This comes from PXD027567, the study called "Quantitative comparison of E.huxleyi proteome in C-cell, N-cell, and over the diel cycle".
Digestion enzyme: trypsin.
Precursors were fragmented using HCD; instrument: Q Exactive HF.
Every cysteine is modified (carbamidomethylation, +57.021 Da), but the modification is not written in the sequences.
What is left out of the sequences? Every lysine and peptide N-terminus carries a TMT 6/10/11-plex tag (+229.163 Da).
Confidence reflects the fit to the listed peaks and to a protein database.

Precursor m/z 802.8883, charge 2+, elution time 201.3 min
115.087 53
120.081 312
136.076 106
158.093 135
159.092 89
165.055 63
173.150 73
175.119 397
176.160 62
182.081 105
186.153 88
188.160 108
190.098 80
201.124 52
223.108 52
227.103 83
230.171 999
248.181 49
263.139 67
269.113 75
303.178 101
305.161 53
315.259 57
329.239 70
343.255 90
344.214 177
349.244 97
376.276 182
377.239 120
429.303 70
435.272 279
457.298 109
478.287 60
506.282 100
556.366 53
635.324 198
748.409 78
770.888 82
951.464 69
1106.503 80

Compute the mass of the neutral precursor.
The value is 1603.762 Da, the product of (m/z − 1.00728) and 2.

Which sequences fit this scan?
FEELCM(+15.99)DLFR (99%)

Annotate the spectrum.
m/z 175.119: y1
m/z 435.272: y3
m/z 377.239: b1
m/z 506.282: b2
m/z 635.324: b3
m/z 748.409: b4
m/z 158.093: y1-NH3
m/z 305.161: y2-NH3
m/z 1106.503: b7-CH4SO
m/z 349.244: a1
m/z 478.287: a2
m/z 770.888: prec-CH4SO^2
m/z 120.081: immonium F
m/z 230.171: cleaved tag

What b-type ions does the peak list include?
b1, b2, b3 and b4.

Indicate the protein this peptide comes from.
Heat shock protein 70 (EMIHUDRAFT_441734, R1DD63), residues 308 to 317; number of other genes with the same peptide: 4.